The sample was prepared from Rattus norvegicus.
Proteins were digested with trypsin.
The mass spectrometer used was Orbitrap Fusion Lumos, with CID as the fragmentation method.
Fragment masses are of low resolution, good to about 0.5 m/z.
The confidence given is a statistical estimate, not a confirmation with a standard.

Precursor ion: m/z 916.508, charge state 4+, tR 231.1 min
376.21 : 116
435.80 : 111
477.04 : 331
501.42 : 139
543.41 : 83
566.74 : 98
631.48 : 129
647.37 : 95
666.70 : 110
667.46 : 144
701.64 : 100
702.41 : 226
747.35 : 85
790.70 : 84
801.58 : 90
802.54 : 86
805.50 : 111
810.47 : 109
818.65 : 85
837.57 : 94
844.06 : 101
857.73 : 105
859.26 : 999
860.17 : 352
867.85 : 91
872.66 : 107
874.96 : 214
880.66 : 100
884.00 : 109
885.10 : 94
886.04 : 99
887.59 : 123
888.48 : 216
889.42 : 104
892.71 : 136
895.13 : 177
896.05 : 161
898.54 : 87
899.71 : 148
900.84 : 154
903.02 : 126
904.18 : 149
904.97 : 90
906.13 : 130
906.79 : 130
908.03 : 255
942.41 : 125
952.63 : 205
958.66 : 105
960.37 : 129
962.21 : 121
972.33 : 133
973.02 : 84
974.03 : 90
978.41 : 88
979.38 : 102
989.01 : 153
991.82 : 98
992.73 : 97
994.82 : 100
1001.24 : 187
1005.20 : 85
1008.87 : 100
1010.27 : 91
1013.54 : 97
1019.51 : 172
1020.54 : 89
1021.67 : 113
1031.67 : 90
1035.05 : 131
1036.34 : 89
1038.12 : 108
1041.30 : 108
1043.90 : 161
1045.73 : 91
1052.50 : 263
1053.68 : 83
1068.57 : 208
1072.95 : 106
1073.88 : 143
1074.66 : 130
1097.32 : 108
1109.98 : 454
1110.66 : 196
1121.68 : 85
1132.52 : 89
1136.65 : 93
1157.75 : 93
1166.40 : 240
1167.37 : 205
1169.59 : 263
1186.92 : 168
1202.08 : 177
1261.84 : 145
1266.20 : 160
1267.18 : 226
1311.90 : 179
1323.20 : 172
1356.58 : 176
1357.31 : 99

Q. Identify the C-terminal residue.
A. The residue is proline (P).

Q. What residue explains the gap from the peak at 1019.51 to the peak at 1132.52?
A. Delta = 113.01; match: leucine or isoleucine (L/I) (residue mass 113.08).

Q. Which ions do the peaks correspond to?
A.
952.63  y6
477.04  y6++
859.26  y13++
972.33  y15++
1109.98  y17++
1166.40  y18++
1266.20  y20++
647.37  b5
805.50  b7
1019.51  b9
1132.52  b10
974.03  b17++
1121.68  b20++
1020.54  b9 isotope

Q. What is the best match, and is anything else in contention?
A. [+229.1629]-DGSASGTTLLEALDC[+57.0215]ILPPTRPTDK[+229.1629]PLRLP
Confidence in the match: almost certain

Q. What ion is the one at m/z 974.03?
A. Ion: b17++. m/z: 974.03. Corresponds to the first 17 residues (DGSASGTTLLEALDCIL), charge 2+.

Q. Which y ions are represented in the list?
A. y6, y13, y15, y17, y18 and y20.